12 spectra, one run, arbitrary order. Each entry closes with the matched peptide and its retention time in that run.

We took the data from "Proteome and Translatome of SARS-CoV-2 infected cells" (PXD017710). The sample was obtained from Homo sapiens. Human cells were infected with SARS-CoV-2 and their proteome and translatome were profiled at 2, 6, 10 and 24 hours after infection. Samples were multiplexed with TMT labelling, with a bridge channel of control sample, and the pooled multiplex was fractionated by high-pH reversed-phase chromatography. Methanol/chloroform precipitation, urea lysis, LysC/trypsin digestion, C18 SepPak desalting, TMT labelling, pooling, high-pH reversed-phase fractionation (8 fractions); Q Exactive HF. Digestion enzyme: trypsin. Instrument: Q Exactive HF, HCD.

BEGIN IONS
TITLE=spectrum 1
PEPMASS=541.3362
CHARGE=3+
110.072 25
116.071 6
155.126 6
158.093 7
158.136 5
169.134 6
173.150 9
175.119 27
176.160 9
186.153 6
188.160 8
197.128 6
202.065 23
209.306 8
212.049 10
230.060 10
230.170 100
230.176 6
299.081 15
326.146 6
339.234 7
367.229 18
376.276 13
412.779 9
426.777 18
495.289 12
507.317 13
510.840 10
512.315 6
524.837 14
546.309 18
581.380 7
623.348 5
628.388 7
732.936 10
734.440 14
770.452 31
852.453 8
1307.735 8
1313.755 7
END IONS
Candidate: [TMT6plex]-HQK[TMT6plex]PVLTGQR - 99%
Fragment annotation:
110.07: H immonium
158.09: y1-NH3
175.12: y1
230.17: tag ion
339.23: a1
367.23: b1
426.78: b3^2+
495.29: b2
524.84: b5^2+
581.38: b6^2+
628.39: y9^2+
770.45: y7
RT: 14.3 min

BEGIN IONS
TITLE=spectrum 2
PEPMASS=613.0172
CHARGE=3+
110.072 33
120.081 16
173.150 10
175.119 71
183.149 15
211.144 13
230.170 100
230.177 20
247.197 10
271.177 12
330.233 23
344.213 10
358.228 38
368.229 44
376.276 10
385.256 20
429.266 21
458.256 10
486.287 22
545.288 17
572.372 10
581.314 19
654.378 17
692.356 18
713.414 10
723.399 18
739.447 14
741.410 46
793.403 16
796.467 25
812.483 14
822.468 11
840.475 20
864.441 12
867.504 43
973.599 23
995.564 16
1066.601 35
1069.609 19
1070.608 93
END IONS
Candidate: [TMT6plex]-NNSFTAPSTVGK[TMT6plex]R - 99%
Fragment annotation:
120.08: F immonium
175.12: y1
230.17: tag ion
344.21: b1
458.26: b2
545.29: b3
572.37: y3-NH3
692.36: b4
793.40: b5
864.44: b6
973.60: y7
RT: 34.0 min

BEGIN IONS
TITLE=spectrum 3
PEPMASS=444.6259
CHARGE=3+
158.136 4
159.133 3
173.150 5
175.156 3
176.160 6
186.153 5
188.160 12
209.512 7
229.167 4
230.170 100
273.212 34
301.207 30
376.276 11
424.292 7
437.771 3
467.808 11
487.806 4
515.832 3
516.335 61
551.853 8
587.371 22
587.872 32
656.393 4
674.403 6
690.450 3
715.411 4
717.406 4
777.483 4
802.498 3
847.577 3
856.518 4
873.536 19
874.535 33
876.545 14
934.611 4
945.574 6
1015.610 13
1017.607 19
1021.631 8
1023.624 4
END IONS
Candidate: [TMT6plex]-APSGGK[TMT6plex]K[TMT6plex] - 98%
Fragment annotation:
230.17: tag ion
273.21: a1
301.21: b1
376.28: y1
424.29: y4^2+
467.81: y5^2+
516.34: y6^2+
656.39: int(PSGGK[TMT6plex])
847.58: y4
934.61: y5
RT: 13.8 min

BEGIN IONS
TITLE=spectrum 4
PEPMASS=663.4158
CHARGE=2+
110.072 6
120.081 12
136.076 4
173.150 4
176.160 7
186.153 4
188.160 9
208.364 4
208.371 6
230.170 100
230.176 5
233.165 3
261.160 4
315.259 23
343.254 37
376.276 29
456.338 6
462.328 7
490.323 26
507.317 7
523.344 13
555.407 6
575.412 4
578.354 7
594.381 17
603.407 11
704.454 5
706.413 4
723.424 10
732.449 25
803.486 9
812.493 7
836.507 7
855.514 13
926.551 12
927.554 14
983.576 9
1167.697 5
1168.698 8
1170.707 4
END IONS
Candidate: [TMT6plex]-LFLEAFK[TMT6plex] - 99%
Fragment annotation:
120.08: F immonium
230.17: tag ion
233.17: int(FL-CO)
261.16: int(FL)
315.26: a1
343.25: b1
376.28: y1
462.33: a2
490.32: b2
523.34: y2
575.41: a3
594.38: y3
603.41: b3
704.45: a4
723.42: y4
732.45: b4
803.49: b5
836.51: y5
983.58: y6
RT: 119.9 min

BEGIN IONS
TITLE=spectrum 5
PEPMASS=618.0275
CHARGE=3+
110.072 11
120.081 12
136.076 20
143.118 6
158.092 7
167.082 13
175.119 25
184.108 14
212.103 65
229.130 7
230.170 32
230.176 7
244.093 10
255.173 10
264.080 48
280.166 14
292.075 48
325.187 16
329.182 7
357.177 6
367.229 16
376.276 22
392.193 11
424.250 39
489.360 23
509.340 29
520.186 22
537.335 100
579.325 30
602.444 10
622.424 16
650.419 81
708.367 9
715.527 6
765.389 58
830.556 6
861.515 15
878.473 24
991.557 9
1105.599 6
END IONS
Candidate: [TMT6plex]-HGLIPNLLGEGIYAR - 99%
Fragment annotation:
110.07: H immonium
136.08: Y immonium
158.09: y1-NH3
175.12: y1
184.11: int(PN-CO)
212.10: int(PN)
229.13: y2-NH3
230.17: tag ion
244.09: int(GEG)
325.19: int(IPN)
357.18: int(LGEG)
367.23: b1
392.19: y3-NH3
424.25: b2
509.34: a3
537.34: b3
579.33: y5
622.42: a4
650.42: b4
708.37: y6
765.39: y7
861.52: b6
878.47: y8
991.56: y9
1105.60: y10
RT: 101.1 min

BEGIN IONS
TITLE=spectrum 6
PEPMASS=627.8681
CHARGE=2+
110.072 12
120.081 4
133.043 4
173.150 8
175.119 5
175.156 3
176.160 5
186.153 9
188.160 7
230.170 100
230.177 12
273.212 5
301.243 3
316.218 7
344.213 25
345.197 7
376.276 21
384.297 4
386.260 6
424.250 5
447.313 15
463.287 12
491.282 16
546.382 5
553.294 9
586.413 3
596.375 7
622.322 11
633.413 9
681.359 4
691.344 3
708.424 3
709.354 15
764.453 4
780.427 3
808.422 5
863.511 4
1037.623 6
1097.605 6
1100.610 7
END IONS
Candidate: [TMT6plex]-NFMSVAK[TMT6plex] - 99%
Fragment annotation:
120.08: F immonium
230.17: tag ion
316.22: a1
344.21: b1
376.28: y1
447.31: y2
463.29: a2
491.28: b2
546.38: y3
622.32: b3
633.41: y4
681.36: a4
691.34: b4-H2O
709.35: b4
764.45: y5
780.43: a5
808.42: b5
RT: 62.5 min

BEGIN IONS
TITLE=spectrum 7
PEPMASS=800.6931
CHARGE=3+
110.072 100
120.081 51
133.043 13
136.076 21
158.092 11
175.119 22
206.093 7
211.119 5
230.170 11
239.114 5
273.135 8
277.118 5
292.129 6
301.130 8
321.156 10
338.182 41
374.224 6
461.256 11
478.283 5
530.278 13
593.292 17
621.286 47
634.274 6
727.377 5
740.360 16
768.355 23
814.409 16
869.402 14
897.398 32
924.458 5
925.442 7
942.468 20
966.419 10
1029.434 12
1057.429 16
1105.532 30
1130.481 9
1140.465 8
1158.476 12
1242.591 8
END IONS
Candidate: [TMT6plex]-GSSC[Carbamidomethyl]FEC[Carbamidomethyl]THYQSFLEYR - 99%
Fragment annotation:
110.07: H immonium
120.08: F immonium
133.04: C(cam) immonium
136.08: Y immonium
158.09: y1-NH3
175.12: y1
211.12: int(TH-CO)
230.17: tag ion
239.11: int(TH)
273.14: int(HY-CO)
277.12: int(FE)
292.13: int(YQ)
301.13: int(HY)
321.16: y2-NH3
338.18: y2
374.22: b2
461.26: b3
593.29: a4
621.29: b4
727.38: y5
740.36: a5
768.36: b5
814.41: y6
869.40: a6
897.40: b6
924.46: y7-H2O
925.44: y7-NH3
942.47: y7
1029.43: a7
1057.43: b7
1105.53: y8
1130.48: a8
1140.47: b8-H2O
1158.48: b8
1242.59: y9
RT: 74.7 min

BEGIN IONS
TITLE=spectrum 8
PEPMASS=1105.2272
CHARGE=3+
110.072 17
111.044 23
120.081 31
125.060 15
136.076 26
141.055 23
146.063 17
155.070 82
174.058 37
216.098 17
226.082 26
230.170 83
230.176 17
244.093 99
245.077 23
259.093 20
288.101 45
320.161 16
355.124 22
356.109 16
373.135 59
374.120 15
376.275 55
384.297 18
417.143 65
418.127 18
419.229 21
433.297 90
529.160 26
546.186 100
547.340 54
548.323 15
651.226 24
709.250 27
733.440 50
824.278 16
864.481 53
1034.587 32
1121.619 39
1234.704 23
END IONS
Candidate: [Acetyl]-MNEEYDVIVLGTGLTEC[Carbamidomethyl]ILSGIMSVNGK[TMT6plex] - 99%
Fragment annotation:
136.08: Y immonium
146.06: a1
174.06: b1
216.10: int(GTG)
226.08: int(NE-H2O)
230.17: tag ion
244.09: int(NE)
259.09: int(EE)
288.10: b2
355.12: int(NEE-H2O)
373.14: int(NEE)
376.28: y1
417.14: b3
433.30: y2
529.16: b4-NH3
546.19: b4
547.34: y3
709.25: b5
733.44: y5
824.28: b6
864.48: y6
1034.59: y8
1121.62: y9
1234.70: y10
RT: 130.4 min

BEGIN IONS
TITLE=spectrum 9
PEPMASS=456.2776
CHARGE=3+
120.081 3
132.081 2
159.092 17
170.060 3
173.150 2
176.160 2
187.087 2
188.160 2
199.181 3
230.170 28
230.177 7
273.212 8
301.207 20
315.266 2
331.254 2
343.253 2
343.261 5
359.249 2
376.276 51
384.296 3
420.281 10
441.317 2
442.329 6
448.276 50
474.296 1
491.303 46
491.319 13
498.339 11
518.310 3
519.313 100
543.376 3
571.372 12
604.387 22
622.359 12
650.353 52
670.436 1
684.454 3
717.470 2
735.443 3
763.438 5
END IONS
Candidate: [TMT6plex]-AFAMIIDK[TMT6plex] - 99%
Fragment annotation:
120.08: F immonium
230.17: tag ion
273.21: a1
301.21: b1
359.25: y1-NH3
376.28: y1
420.28: a2
448.28: b2
491.30: y2
491.32: a3
519.31: b3
604.39: y3
622.36: a4
650.35: b4
717.47: y4
735.44: a5
763.44: b5
RT: 102.1 min

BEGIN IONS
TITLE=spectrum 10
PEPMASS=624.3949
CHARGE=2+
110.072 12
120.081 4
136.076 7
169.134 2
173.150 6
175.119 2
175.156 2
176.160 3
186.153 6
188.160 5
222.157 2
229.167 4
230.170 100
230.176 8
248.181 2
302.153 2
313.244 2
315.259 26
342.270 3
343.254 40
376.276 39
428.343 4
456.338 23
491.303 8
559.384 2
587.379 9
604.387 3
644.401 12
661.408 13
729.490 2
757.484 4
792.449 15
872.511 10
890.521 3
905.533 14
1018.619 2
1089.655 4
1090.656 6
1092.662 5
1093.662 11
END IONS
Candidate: [TMT6plex]-IIMGLDK[TMT6plex] - 99%
Fragment annotation:
230.17: tag ion
302.15: int(IMG)
315.26: a1
343.25: b1
376.28: y1
428.34: a2
456.34: b2
491.30: y2
559.38: a3
587.38: b3
604.39: y3
644.40: b4
661.41: y4
729.49: a5
757.48: b5
792.45: y5
872.51: b6
905.53: y6
RT: 87.0 min

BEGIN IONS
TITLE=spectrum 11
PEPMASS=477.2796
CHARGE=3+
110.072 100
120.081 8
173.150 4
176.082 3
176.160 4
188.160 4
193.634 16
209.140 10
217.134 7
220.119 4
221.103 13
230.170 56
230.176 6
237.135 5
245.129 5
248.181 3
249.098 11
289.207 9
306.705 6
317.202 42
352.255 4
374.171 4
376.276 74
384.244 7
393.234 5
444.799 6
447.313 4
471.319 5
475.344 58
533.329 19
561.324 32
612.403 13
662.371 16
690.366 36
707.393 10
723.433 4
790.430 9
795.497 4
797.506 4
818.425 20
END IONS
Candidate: [TMT6plex]-SPFEQHVK[TMT6plex] - 99%
Fragment annotation:
110.07: H immonium
120.08: F immonium
209.14: int(HV-CO)
217.13: int(PF-CO)
230.17: tag ion
237.14: int(HV)
245.13: int(PF)
289.21: a1
306.71: y3^2+
317.20: b1
374.17: int(PFE)
376.28: y1
475.34: y2
533.33: a3
561.32: b3
612.40: y3
662.37: a4
690.37: b4
723.43: y4-NH3
790.43: a5
818.43: b5
RT: 33.2 min

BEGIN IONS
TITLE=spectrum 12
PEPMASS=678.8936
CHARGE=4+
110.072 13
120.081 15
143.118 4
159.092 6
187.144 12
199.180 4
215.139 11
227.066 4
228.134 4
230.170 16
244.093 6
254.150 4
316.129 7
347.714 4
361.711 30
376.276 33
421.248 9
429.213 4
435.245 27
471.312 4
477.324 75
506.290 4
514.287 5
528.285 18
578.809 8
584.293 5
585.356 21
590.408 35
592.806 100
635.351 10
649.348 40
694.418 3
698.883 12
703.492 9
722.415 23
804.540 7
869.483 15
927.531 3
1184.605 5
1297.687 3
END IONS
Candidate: [TMT6plex]-QLNHFWEIVVQDGITLITK[TMT6plex] - 99%
Fragment annotation:
110.07: H immonium
120.08: F immonium
159.09: W immonium
187.14: int(IT-CO)
215.14: int(IT)
228.13: int(LN)
230.17: tag ion
244.09: int(QD)
316.13: int(WE)
361.71: b4^2+
376.28: y1
429.21: int(WEI)
435.25: b5^2+
471.31: b2
477.32: y2
528.29: b6^2+
584.29: b7-NH3^2+
585.36: b3
590.41: y3
592.81: b7^2+
649.35: b8^2+
694.42: a4
698.88: b9^2+
703.49: y4
722.42: b4
804.54: y5
869.48: b5
1184.61: b7
1297.69: b8
RT: 127.9 min